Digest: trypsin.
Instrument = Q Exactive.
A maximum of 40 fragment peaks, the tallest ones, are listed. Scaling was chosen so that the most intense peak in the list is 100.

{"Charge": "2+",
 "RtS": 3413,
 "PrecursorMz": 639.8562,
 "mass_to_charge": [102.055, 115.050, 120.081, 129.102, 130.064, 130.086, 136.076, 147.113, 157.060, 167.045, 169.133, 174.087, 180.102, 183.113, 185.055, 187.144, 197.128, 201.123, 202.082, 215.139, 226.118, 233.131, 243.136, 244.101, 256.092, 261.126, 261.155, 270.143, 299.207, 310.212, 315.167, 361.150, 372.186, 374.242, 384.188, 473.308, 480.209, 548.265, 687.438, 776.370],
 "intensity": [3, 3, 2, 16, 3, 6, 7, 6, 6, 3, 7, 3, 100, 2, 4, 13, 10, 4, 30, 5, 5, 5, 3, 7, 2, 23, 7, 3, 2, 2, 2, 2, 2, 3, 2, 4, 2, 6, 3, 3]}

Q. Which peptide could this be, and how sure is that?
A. SNINYTIVGGIK
Posterior probability: 99%

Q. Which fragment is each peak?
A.
202.082  b2
129.102  y1-18
136.076  imm(Y)
130.086  y1-17
147.113  y1
473.308  y5
185.055  b2-17
687.438  y7
374.242  y4
174.087  a2
315.167  b3
299.207  y3-18

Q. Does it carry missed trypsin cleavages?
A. No site was missed.

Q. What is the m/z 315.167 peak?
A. The signal at m/z 315.167 is annotated b3: the first 3 residues (SNI), charge 1+.